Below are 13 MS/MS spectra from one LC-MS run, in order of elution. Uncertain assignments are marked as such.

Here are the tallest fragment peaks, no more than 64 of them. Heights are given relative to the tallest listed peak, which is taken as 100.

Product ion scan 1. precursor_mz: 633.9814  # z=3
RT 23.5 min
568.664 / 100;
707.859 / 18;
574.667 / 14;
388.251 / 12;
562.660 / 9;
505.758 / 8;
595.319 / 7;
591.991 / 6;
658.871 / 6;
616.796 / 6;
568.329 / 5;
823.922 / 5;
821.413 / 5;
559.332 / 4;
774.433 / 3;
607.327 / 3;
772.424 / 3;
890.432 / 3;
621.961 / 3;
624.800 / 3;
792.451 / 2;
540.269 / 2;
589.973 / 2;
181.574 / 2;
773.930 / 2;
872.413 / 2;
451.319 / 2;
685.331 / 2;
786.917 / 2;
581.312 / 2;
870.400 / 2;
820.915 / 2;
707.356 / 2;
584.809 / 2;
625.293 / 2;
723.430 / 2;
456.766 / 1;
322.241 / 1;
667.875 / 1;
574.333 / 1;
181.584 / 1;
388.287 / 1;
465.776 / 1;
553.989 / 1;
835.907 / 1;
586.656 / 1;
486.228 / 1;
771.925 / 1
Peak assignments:
m/z 451.319: y1+
m/z 456.766: b5-H3PO4++
m/z 486.228: b1+
m/z 505.758: b5++
m/z 540.269: b6-H3PO4++
m/z 658.871: y10-H3PO4++
m/z 707.859: y10++
m/z 723.430: y5+
m/z 792.451: y6-H3PO4+
m/z 872.413: y6-H2O+
m/z 890.432: y6+
Rank 1: [+304.2071]-T[+79.9663]PRRDS[+79.9663]SGGAK[+304.2071] (confidence 0.85)

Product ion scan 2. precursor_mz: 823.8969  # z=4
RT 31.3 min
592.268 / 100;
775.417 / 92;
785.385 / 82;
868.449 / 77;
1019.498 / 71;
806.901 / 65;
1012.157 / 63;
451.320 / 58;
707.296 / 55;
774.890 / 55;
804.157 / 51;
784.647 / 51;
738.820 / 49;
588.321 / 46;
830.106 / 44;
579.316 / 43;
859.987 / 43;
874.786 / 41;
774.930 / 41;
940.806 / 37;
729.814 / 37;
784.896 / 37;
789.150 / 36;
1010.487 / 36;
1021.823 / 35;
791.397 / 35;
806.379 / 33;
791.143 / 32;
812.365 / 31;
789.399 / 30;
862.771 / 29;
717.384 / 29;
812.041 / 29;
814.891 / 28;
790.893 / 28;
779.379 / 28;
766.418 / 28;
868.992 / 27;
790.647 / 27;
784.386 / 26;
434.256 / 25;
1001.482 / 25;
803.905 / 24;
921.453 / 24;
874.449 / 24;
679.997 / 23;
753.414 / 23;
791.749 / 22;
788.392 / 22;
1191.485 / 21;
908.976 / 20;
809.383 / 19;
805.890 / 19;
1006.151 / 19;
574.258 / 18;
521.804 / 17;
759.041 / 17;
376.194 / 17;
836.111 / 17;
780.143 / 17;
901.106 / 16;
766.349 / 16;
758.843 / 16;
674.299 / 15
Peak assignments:
m/z 376.194: y3+
m/z 434.256: b1+
m/z 521.804: b7-H3PO4++
m/z 574.258: y5-H2O+
m/z 579.316: b8-H3PO4++
m/z 592.268: y5+
m/z 674.299: y12++
m/z 679.997: y15+++
m/z 707.296: y6+
m/z 729.814: y13-H2O++
m/z 738.820: y13++
m/z 859.987: b10-H3PO4++
m/z 862.771: b17+++
m/z 901.106: b18+++
m/z 908.976: b10++
m/z 1010.487: y15-H2O++
m/z 1019.498: y15++
m/z 1191.485: y11+
Rank 1: [+304.2071]-EALRQAS[+79.9663]DK[+304.2071]EERPSQGDDSENSR (confidence 0.80); else [+304.2071]-EALRQASDK[+304.2071]EERPS[+79.9663]QGDDSENSR (confidence 0.10)
The doubt is over which residue is modified.

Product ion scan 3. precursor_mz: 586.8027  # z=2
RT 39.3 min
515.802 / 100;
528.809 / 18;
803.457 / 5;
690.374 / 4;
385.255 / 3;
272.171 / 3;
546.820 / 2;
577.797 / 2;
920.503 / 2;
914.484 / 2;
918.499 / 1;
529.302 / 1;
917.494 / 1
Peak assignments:
m/z 272.171: y2+
m/z 385.255: y3+
m/z 577.797: prec-H2O++
m/z 690.374: b4-H3PO4+
m/z 803.457: b5-H3PO4+
Rank 1: [+304.2071]-NS[+79.9663]TTLPR (confidence 0.50); else [+304.2071]-NSTT[+79.9663]LPR (confidence 0.20); else [+304.2071]-NST[+79.9663]TLPR (confidence 0.20)
The doubt is over which residue is modified.

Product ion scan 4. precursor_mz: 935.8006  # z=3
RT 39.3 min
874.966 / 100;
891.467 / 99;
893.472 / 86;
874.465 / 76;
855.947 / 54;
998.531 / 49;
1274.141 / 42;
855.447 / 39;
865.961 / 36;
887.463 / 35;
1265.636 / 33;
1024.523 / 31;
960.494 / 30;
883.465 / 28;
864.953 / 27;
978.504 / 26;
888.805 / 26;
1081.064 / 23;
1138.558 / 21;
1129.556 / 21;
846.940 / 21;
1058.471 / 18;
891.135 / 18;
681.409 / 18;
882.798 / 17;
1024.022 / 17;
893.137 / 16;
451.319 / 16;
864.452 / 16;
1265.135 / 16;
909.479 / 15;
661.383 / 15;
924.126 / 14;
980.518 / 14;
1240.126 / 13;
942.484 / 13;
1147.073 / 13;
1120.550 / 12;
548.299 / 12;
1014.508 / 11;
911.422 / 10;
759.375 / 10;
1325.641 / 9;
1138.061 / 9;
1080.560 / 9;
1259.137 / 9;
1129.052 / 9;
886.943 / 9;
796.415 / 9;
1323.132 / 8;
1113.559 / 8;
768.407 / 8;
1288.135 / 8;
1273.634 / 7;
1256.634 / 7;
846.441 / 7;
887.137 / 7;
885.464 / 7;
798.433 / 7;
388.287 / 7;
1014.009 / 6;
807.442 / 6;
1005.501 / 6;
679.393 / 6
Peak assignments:
m/z 451.319: y1+
m/z 548.299: b3-H3PO4+
m/z 661.383: b4-H3PO4+
m/z 681.409: y3+
m/z 796.415: y12++
m/z 855.447: b14-H3PO4++
m/z 855.947: b14-H3PO4++ iso1
m/z 874.465: y13++
m/z 874.966: y13++ iso1
m/z 960.494: b7-H3PO4+
m/z 980.518: y6-H2O+
m/z 998.531: y6+
m/z 1014.009: b17-H3PO4++
m/z 1014.508: b17-H3PO4++ iso1
m/z 1024.022: y16++
m/z 1024.523: y16++ iso1
m/z 1058.471: b7+
m/z 1080.560: y17++
m/z 1081.064: y17++ iso1
m/z 1113.559: y7+
m/z 1129.052: b19-H3PO4++
m/z 1129.556: b19-H3PO4++ iso1
Rank 1: [+304.2071]-SSS[+79.9663]LPSDRGPPARDSTETEK[+304.2071] (confidence 0.50); else [+304.2071]-S[+79.9663]SSLPSDRGPPARDSTETEK[+304.2071] (confidence 0.15); else [+304.2071]-SS[+79.9663]SLPSDRGPPARDSTETEK[+304.2071] (confidence 0.15)
The doubt is over which residue is modified.

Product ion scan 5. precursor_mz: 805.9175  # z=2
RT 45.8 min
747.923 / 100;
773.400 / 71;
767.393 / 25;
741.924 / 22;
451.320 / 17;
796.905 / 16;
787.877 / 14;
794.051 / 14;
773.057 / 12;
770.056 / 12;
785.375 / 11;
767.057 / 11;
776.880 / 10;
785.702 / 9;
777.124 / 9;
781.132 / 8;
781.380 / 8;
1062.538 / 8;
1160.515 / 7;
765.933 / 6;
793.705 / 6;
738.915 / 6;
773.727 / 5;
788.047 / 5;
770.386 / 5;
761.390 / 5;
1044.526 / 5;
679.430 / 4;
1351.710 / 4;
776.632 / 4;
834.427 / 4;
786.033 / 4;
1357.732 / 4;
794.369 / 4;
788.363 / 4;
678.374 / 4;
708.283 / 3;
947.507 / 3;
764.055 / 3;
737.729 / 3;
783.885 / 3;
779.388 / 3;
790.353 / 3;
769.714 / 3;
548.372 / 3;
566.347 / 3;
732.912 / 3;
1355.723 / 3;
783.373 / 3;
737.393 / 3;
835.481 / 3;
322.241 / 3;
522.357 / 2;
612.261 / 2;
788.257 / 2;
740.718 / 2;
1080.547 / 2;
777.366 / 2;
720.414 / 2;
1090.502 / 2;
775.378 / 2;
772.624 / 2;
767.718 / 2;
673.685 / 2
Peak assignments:
m/z 451.320: y1+
m/z 566.347: y2+
m/z 678.374: b4+
m/z 679.430: y3+
m/z 796.905: prec-H2O++
m/z 834.427: b6-H3PO4+
m/z 835.481: y5-H3PO4+
m/z 947.507: b7-H3PO4+
m/z 1062.538: b8-H3PO4+
m/z 1160.515: b8+
Rank 1: [+304.2071]-SASQS[+79.9663]SLDK[+304.2071] (confidence 0.50); else [+304.2071]-SASQSS[+79.9663]LDK[+304.2071] (confidence 0.35)
The doubt is over which residue is modified.

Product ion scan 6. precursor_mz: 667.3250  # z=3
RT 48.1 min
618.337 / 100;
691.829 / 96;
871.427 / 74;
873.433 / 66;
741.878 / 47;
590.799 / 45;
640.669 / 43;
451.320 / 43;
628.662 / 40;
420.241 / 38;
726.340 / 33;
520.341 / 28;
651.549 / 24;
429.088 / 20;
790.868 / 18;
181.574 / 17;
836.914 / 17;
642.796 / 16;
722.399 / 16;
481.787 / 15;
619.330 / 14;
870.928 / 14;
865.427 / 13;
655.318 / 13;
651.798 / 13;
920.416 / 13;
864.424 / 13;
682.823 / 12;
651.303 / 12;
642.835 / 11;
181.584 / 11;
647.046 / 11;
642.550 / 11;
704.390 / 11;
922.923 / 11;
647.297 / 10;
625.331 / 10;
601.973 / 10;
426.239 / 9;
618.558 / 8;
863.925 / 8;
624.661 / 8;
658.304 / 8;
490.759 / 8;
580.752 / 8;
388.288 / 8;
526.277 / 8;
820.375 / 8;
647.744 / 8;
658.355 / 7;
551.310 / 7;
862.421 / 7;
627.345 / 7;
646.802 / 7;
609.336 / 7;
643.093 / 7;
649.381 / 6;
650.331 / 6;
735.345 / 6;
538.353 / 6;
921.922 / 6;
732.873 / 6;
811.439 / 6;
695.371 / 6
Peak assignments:
m/z 420.241: b1+
m/z 426.239: b4++
m/z 451.320: y1+
m/z 490.759: b5++
m/z 520.341: y2-H3PO4+
m/z 526.277: b6++
m/z 590.799: b7++
m/z 682.823: b9-H2O++
m/z 691.829: b9++
m/z 695.371: b3+
m/z 722.399: y4-H3PO4+
m/z 726.340: b10-H3PO4++
m/z 741.878: y10-H3PO4++
m/z 790.868: y10++
m/z 820.375: y4+
Rank 1: [+304.2071]-DFQREAESDS[+79.9663]K[+304.2071] (confidence 0.90); else [+304.2071]-DFQREAES[+79.9663]DSK[+304.2071] (confidence 0.10)
The doubt is over which residue is modified.

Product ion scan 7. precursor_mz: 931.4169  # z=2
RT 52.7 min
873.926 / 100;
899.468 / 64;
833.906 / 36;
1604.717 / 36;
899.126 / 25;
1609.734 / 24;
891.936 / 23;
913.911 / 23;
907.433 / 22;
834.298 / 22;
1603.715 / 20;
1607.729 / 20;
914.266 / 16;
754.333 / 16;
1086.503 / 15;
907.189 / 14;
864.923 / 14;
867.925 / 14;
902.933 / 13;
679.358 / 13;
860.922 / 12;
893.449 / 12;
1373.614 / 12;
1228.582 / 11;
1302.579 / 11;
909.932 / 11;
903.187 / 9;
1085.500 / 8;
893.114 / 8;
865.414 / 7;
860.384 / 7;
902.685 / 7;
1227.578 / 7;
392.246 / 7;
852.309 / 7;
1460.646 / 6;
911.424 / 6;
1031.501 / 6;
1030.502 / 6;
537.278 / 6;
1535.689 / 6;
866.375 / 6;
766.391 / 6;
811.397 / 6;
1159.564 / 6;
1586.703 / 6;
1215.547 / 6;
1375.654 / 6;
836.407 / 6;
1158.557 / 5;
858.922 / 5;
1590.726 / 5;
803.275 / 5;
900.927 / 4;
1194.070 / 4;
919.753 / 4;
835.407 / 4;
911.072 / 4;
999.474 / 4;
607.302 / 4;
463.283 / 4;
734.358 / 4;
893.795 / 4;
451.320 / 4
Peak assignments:
m/z 392.246: b1+
m/z 463.283: b2+
m/z 537.278: y4+
m/z 679.358: b4+
m/z 734.358: y6-H3PO4+
m/z 766.391: b5+
m/z 835.407: y7-H3PO4+
m/z 1030.502: b7+
m/z 1031.501: b7+ iso1
m/z 1085.500: y9-H3PO4+
m/z 1158.557: b8+
m/z 1159.564: b8+ iso1
m/z 1227.578: b9-H3PO4+
Rank 1: [+304.2071]-SASESYTQS[+79.9663]FQSR (confidence 0.85)

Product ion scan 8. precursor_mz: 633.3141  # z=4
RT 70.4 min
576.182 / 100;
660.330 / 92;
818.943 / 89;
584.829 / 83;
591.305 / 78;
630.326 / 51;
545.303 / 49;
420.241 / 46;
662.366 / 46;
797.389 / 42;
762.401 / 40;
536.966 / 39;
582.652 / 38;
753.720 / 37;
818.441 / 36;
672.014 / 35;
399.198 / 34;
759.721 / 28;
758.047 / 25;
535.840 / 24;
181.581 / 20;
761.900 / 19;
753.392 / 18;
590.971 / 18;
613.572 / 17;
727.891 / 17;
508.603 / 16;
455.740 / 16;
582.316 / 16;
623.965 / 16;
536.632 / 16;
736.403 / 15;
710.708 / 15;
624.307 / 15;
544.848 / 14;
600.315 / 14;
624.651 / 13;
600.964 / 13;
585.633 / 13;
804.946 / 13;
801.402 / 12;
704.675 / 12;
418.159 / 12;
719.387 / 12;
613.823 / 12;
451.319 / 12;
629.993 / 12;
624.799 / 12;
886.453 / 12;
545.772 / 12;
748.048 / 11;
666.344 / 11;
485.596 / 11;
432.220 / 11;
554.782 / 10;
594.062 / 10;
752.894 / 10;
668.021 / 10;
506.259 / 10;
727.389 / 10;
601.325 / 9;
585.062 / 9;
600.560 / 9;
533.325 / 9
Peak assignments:
m/z 399.198: y6++
m/z 420.241: b1+
m/z 432.220: y3+
m/z 455.740: y7++
m/z 533.325: b2+
m/z 545.303: y4+
m/z 624.307: b13+++
m/z 660.330: y5+
m/z 662.366: b3+
m/z 719.387: b4+
m/z 727.389: b10++
m/z 727.891: b10++ iso1
m/z 761.900: b11-H3PO4++
m/z 797.389: y6+
m/z 818.441: b12-H3PO4++
Rank 1: [+304.2071]-DLEGLHRAEQS[+79.9663]LHDLQER (confidence 0.99)

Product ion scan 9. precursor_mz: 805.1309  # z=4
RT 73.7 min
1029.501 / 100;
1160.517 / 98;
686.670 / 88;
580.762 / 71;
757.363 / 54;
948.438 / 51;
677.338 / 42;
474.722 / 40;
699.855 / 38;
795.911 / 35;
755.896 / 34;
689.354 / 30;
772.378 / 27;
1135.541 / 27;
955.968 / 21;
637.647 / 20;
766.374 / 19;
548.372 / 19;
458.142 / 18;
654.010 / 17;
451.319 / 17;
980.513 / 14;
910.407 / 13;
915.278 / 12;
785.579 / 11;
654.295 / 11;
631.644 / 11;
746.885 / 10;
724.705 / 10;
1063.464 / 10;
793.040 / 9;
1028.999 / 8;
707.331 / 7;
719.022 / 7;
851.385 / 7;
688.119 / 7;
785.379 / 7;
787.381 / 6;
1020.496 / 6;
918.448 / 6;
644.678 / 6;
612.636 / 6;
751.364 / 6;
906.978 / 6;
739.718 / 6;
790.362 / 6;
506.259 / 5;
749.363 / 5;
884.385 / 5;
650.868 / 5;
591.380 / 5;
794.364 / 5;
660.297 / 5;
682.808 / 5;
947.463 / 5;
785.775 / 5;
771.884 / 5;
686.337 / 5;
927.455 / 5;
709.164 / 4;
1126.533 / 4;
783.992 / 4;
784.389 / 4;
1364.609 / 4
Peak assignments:
m/z 474.722: y9++
m/z 580.762: y11++
m/z 637.647: b15+++
m/z 650.868: b9-H3PO4++
m/z 654.295: y12++
m/z 682.808: y13++
m/z 686.670: b16+++
m/z 699.855: b9++
m/z 707.331: y6+
m/z 719.022: b17+++
m/z 757.363: b18+++
m/z 794.364: y7+
m/z 851.385: y8+
m/z 906.978: b15-H3PO4++
m/z 910.407: y18++
m/z 918.448: b14-H2O++
m/z 927.455: b14++
m/z 948.438: y9+
m/z 955.968: b15++
m/z 980.513: b16-H3PO4++
m/z 1020.496: b16-H2O++
m/z 1029.501: b16++
m/z 1063.464: y10+
m/z 1126.533: b18-H2O++
m/z 1135.541: b18++
m/z 1160.517: y11+
m/z 1364.609: y13+
Rank 1: [+304.2071]-REDSRGS[+79.9663]LIPEGATGFPDPGSTSENTR (confidence 0.65); else [+304.2071]-REDS[+79.9663]RGSLIPEGATGFPDPGSTSENTR (confidence 0.25)
The doubt is over which residue is modified.

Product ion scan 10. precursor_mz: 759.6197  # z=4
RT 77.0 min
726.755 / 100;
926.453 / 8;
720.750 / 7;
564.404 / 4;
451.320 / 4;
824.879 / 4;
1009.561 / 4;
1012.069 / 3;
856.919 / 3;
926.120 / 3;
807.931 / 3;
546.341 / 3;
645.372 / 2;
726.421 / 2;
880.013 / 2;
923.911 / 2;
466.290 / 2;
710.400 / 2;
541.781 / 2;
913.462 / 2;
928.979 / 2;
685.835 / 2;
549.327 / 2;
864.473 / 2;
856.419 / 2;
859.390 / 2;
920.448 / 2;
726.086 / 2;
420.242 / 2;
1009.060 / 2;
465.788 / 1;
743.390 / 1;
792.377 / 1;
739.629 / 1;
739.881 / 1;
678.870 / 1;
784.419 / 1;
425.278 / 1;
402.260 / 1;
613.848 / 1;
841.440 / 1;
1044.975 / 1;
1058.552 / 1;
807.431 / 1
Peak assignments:
m/z 425.278: y4++
m/z 451.320: y1+
m/z 541.781: b6++
m/z 546.341: y6++
m/z 564.404: y2+
m/z 645.372: y8-H3PO4++
m/z 685.835: b9++
m/z 784.419: y10-H3PO4++
m/z 824.879: b11++
m/z 841.440: y11-H3PO4++
m/z 859.390: b12-H3PO4++
m/z 923.911: b13-H3PO4++
m/z 1044.975: b15-H3PO4++
Rank 1: [+304.2071]-RQNYSESSNYDS[+79.9663]ELEREIK[+304.2071] (confidence 0.99)

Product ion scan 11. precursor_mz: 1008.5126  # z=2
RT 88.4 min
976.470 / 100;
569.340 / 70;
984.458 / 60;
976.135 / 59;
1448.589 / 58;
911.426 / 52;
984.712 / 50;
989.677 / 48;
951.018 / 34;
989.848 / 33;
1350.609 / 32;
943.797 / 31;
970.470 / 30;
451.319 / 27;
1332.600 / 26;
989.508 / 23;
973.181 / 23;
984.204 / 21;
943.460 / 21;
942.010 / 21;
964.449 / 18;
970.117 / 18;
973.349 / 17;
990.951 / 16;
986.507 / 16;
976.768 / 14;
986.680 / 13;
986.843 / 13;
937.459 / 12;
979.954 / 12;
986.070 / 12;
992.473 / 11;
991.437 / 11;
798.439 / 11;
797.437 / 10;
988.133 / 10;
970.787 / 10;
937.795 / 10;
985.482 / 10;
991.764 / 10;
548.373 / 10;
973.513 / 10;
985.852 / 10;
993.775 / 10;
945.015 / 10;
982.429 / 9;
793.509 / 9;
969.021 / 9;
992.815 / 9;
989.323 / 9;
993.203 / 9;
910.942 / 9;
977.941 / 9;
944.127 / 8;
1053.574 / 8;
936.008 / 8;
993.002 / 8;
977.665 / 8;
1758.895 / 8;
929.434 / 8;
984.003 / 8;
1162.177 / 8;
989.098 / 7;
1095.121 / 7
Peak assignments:
m/z 451.319: y1+
m/z 793.509: y4+
m/z 797.437: b4+
m/z 798.439: b4+ iso1
Rank 1: [+304.2071]-SYLEGS[+79.9663]SDTQLK[+304.2071] (confidence 0.65); else [+304.2071]-SYLEGSS[+79.9663]DTQLK[+304.2071] (confidence 0.25)
The doubt is over which residue is modified.

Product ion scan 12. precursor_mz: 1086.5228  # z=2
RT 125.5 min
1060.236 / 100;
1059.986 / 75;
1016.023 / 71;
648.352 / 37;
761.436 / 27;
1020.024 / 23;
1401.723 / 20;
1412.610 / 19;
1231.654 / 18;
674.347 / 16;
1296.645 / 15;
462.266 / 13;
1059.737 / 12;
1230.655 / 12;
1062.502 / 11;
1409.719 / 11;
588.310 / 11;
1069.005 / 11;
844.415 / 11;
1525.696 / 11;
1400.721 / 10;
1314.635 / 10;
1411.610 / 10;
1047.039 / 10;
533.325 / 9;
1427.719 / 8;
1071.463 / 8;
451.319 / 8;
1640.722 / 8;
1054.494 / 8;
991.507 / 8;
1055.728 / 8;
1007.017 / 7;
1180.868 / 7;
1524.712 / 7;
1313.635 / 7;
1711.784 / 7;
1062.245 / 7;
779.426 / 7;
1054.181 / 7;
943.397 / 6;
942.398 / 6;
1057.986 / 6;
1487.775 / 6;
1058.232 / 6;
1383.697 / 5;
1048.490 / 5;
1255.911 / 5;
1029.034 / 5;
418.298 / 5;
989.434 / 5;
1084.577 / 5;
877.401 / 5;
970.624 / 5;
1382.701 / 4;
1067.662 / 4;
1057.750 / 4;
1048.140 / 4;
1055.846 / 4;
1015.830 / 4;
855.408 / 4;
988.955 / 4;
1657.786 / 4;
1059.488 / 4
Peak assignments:
m/z 418.298: b1+
m/z 462.266: y4+
m/z 533.325: b2+
m/z 648.352: b3+
m/z 674.347: y6+
m/z 761.436: b4+
m/z 844.415: y8-H3PO4+
m/z 942.398: y8+
m/z 943.397: y8+ iso1
m/z 1230.655: b9+
m/z 1231.654: b9+ iso1
m/z 1313.635: y13-H3PO4+
m/z 1314.635: y13-H3PO4+ iso1
m/z 1400.721: b11-H3PO4+
m/z 1411.610: y13+
Rank 1: [+304.2071]-IDDIPGLSDTS[+79.9663]PDLSSR (confidence 0.80); else [+304.2071]-IDDIPGLSDT[+79.9663]SPDLSSR (confidence 0.10)
The doubt is over which residue is modified.

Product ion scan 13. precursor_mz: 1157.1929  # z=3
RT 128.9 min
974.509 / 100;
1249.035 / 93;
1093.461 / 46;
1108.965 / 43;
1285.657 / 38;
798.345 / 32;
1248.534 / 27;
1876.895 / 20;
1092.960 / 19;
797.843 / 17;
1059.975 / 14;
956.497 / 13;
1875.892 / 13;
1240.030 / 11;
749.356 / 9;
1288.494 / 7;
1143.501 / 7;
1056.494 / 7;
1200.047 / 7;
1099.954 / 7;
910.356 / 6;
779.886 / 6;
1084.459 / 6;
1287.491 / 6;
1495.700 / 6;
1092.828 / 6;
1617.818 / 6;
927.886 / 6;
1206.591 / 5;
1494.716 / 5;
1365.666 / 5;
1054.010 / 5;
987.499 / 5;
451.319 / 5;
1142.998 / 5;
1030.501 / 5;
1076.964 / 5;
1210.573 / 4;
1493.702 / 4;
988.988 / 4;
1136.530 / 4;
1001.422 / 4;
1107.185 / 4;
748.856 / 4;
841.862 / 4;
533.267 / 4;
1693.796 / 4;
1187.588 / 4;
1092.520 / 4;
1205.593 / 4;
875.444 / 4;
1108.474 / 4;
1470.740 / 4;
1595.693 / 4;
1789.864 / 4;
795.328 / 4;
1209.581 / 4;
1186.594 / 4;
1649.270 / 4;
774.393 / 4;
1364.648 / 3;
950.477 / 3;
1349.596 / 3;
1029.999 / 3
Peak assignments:
m/z 533.267: y4+
m/z 748.856: y13-H3PO4++
m/z 774.393: b4+
m/z 795.328: y6+
m/z 797.843: y13++
m/z 875.444: b5+
m/z 910.356: y7+
m/z 956.497: b6-H2O+
m/z 974.509: b6+
m/z 1056.494: y9-CH4SO+
m/z 1092.960: y19++
m/z 1093.461: y19++ iso1
m/z 1186.594: b8+
m/z 1187.588: b8+ iso1
m/z 1240.030: y22-NH3++
m/z 1248.534: y22++
m/z 1285.657: b9+
m/z 1287.491: y10+
m/z 1288.494: y10+ iso1
m/z 1875.892: b15+
m/z 1876.895: b15+ iso1
Rank 1: [+304.2071]-DEPQTVPDVPSFGDSPPLS[+79.9663]PIDM[+15.9949]DTQER (confidence 0.90)

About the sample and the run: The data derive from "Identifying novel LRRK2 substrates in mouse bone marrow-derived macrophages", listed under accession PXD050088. Source organism: Mus musculus. The study asks how the Parkinson's disease-linked LRRK2 G2019S variant, and a kinase-dead D1994A mutant, change LRRK2 substrate phosphorylation in mouse bone marrow-derived macrophages after lysosomal damage. Wild-type and mutant macrophages, untreated or treated with LLOMe, were compared by TMTpro 16-plex proteomics and phosphoproteomics with four replicates per condition. Proteins were proteolysed with trypsin. How were the spectra acquired? On Orbitrap Eclipse, using CID.